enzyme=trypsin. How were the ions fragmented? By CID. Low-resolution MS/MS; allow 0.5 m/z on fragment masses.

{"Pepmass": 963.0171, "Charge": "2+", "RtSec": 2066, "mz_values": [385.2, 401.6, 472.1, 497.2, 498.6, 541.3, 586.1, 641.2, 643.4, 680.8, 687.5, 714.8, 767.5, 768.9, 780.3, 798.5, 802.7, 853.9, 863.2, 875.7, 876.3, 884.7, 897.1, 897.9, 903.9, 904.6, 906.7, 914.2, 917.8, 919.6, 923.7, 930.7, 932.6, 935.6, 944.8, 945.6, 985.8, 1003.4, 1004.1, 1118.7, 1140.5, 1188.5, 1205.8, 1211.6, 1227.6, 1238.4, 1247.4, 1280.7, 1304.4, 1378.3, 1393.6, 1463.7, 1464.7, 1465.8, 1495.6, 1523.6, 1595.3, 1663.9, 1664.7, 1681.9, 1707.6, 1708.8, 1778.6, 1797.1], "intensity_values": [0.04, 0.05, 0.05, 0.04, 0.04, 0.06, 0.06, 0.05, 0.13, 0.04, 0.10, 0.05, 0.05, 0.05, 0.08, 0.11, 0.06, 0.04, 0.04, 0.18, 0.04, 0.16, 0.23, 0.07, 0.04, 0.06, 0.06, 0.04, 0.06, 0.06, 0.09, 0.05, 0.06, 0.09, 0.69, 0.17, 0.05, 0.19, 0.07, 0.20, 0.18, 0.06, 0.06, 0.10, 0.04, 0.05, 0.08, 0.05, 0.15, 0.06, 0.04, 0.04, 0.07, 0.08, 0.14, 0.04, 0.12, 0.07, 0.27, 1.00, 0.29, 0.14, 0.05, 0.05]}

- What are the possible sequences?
    C(+57.02)QLALQAPIKDNITDPK	99%

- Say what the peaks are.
  385.2 b3-NH3+; 586.1 b5+; 687.5 y6+; 767.5 b7-H2O+; 802.7 y7+; 1140.5 y10+; 1211.6 y11+; 1465.8 b13+; 1663.9 b15-H2O+; 1664.7 b15-NH3+; 1681.9 b15+